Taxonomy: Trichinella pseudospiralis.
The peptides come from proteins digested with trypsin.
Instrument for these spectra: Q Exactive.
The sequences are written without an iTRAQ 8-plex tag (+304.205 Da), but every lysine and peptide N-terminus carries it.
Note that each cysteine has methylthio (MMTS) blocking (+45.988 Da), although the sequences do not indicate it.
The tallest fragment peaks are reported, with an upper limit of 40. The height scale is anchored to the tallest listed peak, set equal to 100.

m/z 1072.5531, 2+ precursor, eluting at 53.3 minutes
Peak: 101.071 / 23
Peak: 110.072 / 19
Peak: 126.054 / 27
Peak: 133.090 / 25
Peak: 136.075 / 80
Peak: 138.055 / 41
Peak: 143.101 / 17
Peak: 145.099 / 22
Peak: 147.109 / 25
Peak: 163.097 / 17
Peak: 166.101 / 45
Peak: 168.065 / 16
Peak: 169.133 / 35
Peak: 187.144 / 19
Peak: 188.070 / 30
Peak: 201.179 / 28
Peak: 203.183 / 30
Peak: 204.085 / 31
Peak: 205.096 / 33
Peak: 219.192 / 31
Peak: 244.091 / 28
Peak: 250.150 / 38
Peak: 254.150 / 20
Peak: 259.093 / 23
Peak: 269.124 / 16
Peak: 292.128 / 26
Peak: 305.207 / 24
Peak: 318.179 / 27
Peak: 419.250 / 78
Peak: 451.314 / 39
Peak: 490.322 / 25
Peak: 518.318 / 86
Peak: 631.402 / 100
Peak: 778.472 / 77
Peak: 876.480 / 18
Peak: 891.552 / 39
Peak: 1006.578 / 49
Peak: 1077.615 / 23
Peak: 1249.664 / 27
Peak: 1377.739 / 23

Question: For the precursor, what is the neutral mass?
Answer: Computed: 2143.092 Da. Method: (m/z − 1.00728) × 2.

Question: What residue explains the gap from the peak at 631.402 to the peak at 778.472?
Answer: With a residue mass of 147.068, phenylalanine (F) matches the gap of 147.070.

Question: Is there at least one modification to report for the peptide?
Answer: No, none.

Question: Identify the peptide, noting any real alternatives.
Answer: NVLFLDAGDQYQGTLW
Certainty: almost certain
Competing matches: -

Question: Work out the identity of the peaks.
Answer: 631.402 [b3], 518.318 [b2], 136.075 [immonium Y], 419.250 [b1], 778.472 [b4], 1006.578 [b6], 891.552 [b5], 205.096 [y1], 244.091 [int DQ], 1249.664 [b9], 318.179 [y2], 292.128 [int QY], 490.322 [a2], 1377.739 [b10], 1077.615 [b7], 101.071 [immonium Q]